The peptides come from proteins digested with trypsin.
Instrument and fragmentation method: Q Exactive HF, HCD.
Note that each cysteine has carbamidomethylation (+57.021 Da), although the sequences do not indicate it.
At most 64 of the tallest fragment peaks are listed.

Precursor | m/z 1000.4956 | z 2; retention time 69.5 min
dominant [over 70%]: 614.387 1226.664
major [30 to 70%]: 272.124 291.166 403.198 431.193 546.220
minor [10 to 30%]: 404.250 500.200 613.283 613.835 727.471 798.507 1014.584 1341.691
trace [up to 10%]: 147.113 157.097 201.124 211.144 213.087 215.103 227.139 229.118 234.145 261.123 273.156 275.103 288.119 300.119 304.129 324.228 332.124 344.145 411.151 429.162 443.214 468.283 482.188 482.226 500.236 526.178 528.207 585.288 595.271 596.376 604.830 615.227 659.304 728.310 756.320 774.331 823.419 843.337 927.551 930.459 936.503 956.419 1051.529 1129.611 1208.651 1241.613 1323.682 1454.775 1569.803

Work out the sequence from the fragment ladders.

A neutral mass of 1998.977 Da follows from the precursor at m/z 1000.4956 with charge 2+.

y series, reading in from the C-terminus, initial value water plus a proton (19.018):
y1 147.113: +128.095 = K
y2 234.145: +87.032 = S
y3 291.166: +57.021 = G
y4 404.250: +113.084 = L/I
y6 614.387: +210.137 = a gap consistent with L/I + P
y7 727.471: +113.084 = L/I
y8 798.507: +71.036 = A
y9 927.551: +129.044 = E
y10 1014.584: +87.033 = S
y11 1129.611: +115.027 = D
y12 1226.664: +97.053 = P
y13 1341.691: +115.027 = D
y14 1454.775: +113.084 = L/I
y15 1569.803: +115.028 = D
Mass difference, last y ion to MH+: 430.18 = a gap, left open

b series from the N-terminal end, starting value H+ (1.007):
b(n) 275.103: +274.096 = a gap, left open
b(n) 332.124: +57.021 = G
b(n) 431.193: +99.069 = V
b(n) 546.220: +115.027 = D
b(n) 659.304: +113.084 = L/I
b(n) 774.331: +115.027 = D

The steps fix (274.096 Da)GVDLDPDSEAL(210.137 Da)LGSK, where a mass stands for residues that they leave open. Each L may be isoleucine.

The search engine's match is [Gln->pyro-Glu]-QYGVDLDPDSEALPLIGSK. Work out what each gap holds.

274.096 = [Gln->pyro-Glu]-QY (calculated 274.095)
210.137 = PL (calculated 210.137)
Peptide mass: 1998.979 Da (calculated).

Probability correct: 99%
Peaks accounted for: {"147.11": "y1 +K", "234.15": "y2 +S", "291.17": "y3 +G", "404.25": "y4 +I", "614.39": "y6 +PL", "727.47": "y7 +L", "798.51": "y8 +A", "927.55": "y9 +E", "1014.58": "y10 +S", "1129.61": "y11 +D", "1226.66": "y12 +P", "613.84": "y12^2", "1341.69": "y13 +D", "1454.78": "y14 +L", "1569.80": "y15 +D", "275.10": "b2 +[Gln->pyro-Glu]-QY", "332.12": "b3 +G", "431.19": "b4 +V", "546.22": "b5 +D", "659.30": "b6 +L", "774.33": "b7 +D", "273.16": "y3-18", "596.38": "y6-18", "1208.65": "y12-18", "604.83": "y12-18^2", "1323.68": "y13-18", "528.21": "b5-18", "756.32": "b7-18", "304.13": "a3", "403.20": "a4", "157.10": "int GV", "201.12": "int DL-28", "211.14": "int LP", "213.09": "int DP", "215.10": "int VD", "229.12": "int DL", "272.12": "int GVD", "288.12": "int SEA", "300.12": "int PDS", "324.23": "int LPL", "344.15": "int DLD", "429.16": "int PDSE", "443.21": "int VDLD", "468.28": "int PLIGS", "500.20": "int PDSEA", "613.28": "int PDSEAL"}